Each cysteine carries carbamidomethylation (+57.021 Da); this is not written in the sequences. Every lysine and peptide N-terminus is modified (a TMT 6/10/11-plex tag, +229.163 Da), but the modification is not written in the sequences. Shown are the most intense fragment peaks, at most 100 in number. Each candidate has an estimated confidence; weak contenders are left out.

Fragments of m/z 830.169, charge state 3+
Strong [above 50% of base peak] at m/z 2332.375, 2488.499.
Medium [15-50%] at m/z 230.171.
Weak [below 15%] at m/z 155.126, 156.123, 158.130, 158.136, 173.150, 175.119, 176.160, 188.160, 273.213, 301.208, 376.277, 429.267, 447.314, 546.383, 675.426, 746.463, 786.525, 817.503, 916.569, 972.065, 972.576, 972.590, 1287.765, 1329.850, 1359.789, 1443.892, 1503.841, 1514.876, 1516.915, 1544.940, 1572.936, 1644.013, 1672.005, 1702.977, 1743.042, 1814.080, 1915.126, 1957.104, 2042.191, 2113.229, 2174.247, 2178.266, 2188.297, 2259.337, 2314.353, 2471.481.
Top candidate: AQKADKNEVAAEVAK - 99%
Modifications: only the fixed ones
Calculated monoisotopic mass: 2487.4832 Da
Backbone bonds with an ion: 13 of 14
Organism: Homo sapiens
Observed mass: 2487.485 Da
Residues whose order the peaks leave open: A4-D5
Peak annotations: precursor at 2488.499, cleaved tag at 230.171, b8 at 1572.936, y10 at 1516.915, y1 at 376.277, b9 at 1672.005, b10 at 1743.042, y2 at 447.314, y6 at 817.503, a8 at 1544.940, b5 at 972.590, y3 at 546.383, b11 at 1814.080, y5 at 746.463, b13 at 2042.191, b7 at 1443.892, y4 at 675.426, y7 at 916.569, b14 at 2113.229, a9 at 1644.013, b1 at 301.208, y14 at 2188.297, b6 at 1329.850, b12++ at 972.065, b2 at 429.267, y12 at 1702.977, b3 at 786.525, a1 at 273.213

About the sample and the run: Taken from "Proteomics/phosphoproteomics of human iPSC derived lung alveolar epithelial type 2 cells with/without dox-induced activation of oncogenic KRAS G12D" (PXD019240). Species of origin: Homo sapiens. Experimental condition: strain: iPSC line with NKX2-1 GFP and SFTPC tdTomato reporters; material: iPSC-derived alveolar epithelial type 2 cells; genotype: doxycycline-inducible KRAS G12D in AAVS1; extract: whole proteome; tmt mix: doxycycline vs vehicle. Enzymatic digestion was performed using trypsin. The mass spectrometer used for acquisition was Q Exactive HF-X. Where isotope peaks gave a fragment's charge, it was converted to its singly charged m/z.